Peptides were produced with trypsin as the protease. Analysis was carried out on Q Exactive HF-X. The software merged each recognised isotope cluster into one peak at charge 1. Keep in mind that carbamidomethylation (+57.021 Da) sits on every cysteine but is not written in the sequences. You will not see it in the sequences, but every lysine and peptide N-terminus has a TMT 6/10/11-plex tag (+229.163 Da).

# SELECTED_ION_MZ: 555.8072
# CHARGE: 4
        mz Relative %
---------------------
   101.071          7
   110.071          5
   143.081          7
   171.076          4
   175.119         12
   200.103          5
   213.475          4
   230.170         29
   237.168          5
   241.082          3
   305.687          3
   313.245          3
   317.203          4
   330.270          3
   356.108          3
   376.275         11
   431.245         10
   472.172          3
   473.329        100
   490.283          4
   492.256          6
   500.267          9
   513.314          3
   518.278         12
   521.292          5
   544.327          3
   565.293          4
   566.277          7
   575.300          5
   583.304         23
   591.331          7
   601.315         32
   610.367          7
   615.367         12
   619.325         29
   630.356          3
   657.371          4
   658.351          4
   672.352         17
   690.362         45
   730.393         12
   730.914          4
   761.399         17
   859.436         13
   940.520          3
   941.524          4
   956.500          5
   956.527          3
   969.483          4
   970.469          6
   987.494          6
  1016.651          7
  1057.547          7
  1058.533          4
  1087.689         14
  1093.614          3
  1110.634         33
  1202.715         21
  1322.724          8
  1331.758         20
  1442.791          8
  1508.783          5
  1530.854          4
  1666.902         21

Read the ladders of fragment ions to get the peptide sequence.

From precursor m/z 555.8072 and charge 4+, the neutral mass comes to 2219.200 Da.

y ions: C-terminus first, starting mass water plus a proton (19.018):
y1 376.275: +357.257 = K(+229.16)
y2 473.329: +97.054 = P
y? 1016.651: +543.322 = perhaps K(+229.16) + W (order unknown)
y? 1087.689: +71.038 = A
y? 1202.715: +115.026 = D
y? 1331.758: +129.043 = E
y? 1530.854: +199.096 = perhaps A + Q (order unknown)
From the last y ion to the whole peptide (MH+): 689.35 = a gap of unknown composition

b series read N-terminus first; origin at a proton (1.007):
b1 317.203: +316.196 = S with the terminal +229.16
b2 431.245: +114.042 = N
b3 518.278: +87.033 = S
b4 619.325: +101.047 = T
b5 690.362: +71.037 = A
b6 761.399: +71.037 = A

Joining the ladders at b 761.399 and y 1331.758: 128.06 = Q

That gives SNSTAAQEDA{543.322}PK; these steps do not settle the rest.

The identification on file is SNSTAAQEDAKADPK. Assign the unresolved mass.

K[TMT6plex]AD weighs 543.322, for the gap of 543.322.
The whole peptide comes to 2219.200 Da, against 2219.200 measured.

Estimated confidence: very high
Peak assignments: 376.275 [y1]; 473.329 [y2]; 237.168 [y2²⁺]; 1016.651 [y5]; 1087.689 [y6]; 1202.715 [y7]; 1331.758 [y8]; 1530.854 [y10]; 317.203 [b1]; 431.245 [b2]; 518.278 [b3]; 619.325 [b4]; 690.362 [b5]; 761.399 [b6]; 657.371 [y8-H2O²⁺]; 1442.791 [y9-NH3]; 500.267 [b3-H2O]; 601.315 [b4-H2O]; 672.352 [b5-H2O]; 490.283 [a3]; 591.331 [a4]; 143.081 [AA internal]; 200.103 [AQ internal]; 544.327 [DAK internal]; 615.367 [DAKA internal]; 101.071 [imm(Q)]; 230.170 [whole tag]